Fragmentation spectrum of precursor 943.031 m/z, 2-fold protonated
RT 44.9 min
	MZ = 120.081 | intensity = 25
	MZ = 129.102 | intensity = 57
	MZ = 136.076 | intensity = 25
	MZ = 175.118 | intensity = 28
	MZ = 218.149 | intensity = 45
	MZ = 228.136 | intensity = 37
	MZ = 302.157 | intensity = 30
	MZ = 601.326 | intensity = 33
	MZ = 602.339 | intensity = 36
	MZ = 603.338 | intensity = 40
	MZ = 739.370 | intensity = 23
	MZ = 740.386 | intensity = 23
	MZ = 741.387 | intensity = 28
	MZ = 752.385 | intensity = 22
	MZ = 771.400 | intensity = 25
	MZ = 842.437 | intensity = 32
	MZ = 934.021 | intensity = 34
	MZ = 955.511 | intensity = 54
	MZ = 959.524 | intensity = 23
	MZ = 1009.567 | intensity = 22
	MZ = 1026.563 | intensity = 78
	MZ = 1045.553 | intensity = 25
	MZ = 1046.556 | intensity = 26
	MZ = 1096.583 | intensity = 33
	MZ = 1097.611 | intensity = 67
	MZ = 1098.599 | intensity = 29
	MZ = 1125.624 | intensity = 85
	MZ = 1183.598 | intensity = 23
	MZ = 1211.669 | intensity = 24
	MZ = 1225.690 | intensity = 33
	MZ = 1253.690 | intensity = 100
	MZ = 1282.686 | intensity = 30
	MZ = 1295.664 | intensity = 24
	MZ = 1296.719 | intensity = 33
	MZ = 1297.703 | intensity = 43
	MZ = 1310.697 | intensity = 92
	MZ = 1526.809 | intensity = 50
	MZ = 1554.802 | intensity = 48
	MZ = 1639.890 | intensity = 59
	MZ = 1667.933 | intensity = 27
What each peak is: 218.149 [y2], 771.400 [b7], 842.437 [b8], 955.511 [b9], 1026.563 [b10], 1125.624 [b11], 1253.690 [b12], 1310.697 [b13], 1554.802 [b15], 1667.933 [b16], 1225.690 [y12-H2O], 934.021 [parent-H2O 2+], 120.081 [imm. F]
ID: GSRVEIEAIAVQGPFIKA
Posterior probability: 99%
Modifications: none; Elemental formula: C85H141N23O25; Intensity explained: 43%; Bond coverage: 9 of 17; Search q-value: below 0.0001; Protein's organism: Mus musculus; Neutral mass: 1884.047 Da

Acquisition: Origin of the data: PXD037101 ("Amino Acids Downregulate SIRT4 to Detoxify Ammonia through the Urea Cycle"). The sample material stems from Mus musculus. Conditions of this sample: material: liver; extract: carbamyl-lysine peptide immunoenrichment. Digestion protease: trypsin. For these measurements the instrument was Orbitrap Fusion Lumos and fragmentation was done by HCD.